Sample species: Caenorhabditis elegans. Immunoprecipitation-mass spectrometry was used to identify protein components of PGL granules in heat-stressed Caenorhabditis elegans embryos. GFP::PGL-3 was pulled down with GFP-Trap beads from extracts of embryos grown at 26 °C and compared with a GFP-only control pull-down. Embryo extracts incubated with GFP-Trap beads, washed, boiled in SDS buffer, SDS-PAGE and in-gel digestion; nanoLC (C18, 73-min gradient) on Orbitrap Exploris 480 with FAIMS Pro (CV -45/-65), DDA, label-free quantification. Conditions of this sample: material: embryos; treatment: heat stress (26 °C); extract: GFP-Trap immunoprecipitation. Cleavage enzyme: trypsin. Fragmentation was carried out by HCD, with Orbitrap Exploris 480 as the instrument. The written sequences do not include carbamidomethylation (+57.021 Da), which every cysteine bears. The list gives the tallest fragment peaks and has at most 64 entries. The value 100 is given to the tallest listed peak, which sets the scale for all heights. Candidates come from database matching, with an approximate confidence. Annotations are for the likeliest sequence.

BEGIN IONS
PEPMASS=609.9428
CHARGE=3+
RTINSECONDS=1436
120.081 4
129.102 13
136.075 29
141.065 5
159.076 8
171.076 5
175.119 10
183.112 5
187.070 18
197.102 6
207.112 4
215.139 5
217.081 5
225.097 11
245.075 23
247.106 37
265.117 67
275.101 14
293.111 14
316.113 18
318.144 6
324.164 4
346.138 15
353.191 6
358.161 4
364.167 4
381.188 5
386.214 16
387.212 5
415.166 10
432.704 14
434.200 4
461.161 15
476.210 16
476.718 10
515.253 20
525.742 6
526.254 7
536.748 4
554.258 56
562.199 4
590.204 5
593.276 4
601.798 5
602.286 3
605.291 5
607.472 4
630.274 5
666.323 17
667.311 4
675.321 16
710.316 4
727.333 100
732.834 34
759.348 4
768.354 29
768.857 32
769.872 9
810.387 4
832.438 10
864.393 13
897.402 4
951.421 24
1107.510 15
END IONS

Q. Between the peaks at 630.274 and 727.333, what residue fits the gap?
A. Spacing 97.059 -> proline (P), residue mass 97.053.

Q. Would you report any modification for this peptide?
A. No, none.

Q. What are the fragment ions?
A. 175.12 -> y1 | 386.21 -> y3 | 515.25 -> y4 | 630.27 -> y5 | 727.33 -> y6 | 364.17 -> y6++ | 864.39 -> y7 | 432.70 -> y7++ | 951.42 -> y8 | 476.21 -> y8++ | 525.74 -> y9++ | 1107.51 -> y10 | 554.26 -> y10++ | 675.32 -> y12++ | 732.83 -> y13++ | 768.35 -> y14++ | 293.11 -> b2 | 601.80 -> y11-H2O++ | 602.29 -> y11-NH3++ | 666.32 -> y12-H2O++ | 759.35 -> y14-H2O++ | 275.10 -> b2-H2O | 346.14 -> b3-H2O | 461.16 -> b4-H2O | 590.20 -> b5-H2O | 265.12 -> a2 | 159.08 -> int. AD-CO | 187.07 -> int. AD | 197.10 -> int. SH-CO | 217.08 -> int. DE-CO | 225.10 -> int. SH | 245.08 -> int. DE | 316.11 -> int. ADE | 324.16 -> int. VSH | 358.16 -> int. DEI | 381.19 -> int. GVSH | 136.08 -> imm Y | 768.86 -> y14++ 13C

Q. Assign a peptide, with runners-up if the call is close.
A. EYADEIGVSHPDEPNR (prob. 0.99)

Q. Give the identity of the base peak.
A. At m/z 727.333 the ion is y6, which denotes the last 6 residues (PDEPNR), charge 1+.

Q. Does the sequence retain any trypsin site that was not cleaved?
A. None.